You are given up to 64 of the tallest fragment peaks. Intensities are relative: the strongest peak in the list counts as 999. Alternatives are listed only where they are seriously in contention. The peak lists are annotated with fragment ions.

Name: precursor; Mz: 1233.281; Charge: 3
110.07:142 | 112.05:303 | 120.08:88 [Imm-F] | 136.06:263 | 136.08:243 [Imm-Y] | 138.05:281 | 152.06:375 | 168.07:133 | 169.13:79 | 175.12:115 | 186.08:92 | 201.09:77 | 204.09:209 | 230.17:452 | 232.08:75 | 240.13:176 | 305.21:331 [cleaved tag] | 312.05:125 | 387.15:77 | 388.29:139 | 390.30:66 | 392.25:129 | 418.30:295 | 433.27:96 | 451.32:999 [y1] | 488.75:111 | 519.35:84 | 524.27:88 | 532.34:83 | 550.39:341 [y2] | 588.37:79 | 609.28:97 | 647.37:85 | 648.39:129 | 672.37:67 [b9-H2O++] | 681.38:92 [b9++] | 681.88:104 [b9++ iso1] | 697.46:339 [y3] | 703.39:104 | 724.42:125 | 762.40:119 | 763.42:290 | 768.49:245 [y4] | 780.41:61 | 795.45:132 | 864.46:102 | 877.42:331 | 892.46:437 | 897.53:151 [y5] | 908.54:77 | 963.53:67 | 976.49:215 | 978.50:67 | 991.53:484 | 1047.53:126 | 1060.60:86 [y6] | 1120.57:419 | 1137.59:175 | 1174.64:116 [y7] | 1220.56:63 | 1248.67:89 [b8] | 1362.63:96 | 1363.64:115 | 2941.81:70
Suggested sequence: LTEDEVEK(+304.21)LMAGQEDSNGC(+57.02)INYEAFVK(+304.21) (90%)
Modifications: a TMTpro tag on K8, carbamidomethylation on C19 and a TMTpro tag on K27
Elemental formula: C147[13C]14H255N35[15N]4O55S2
From protein: Myosin light chain 3 (MYL3, P08590)
Residues: 164-190
Protein's organism: Homo sapiens
Order not fixed by the main ion series: L1-K8, M10-I20

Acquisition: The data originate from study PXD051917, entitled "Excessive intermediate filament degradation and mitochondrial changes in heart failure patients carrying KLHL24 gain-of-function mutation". Species sampled: Homo sapiens. The peptides result from digestion with trypsin. Mass spectrometer Orbitrap Exploris 480, fragmentation HCD.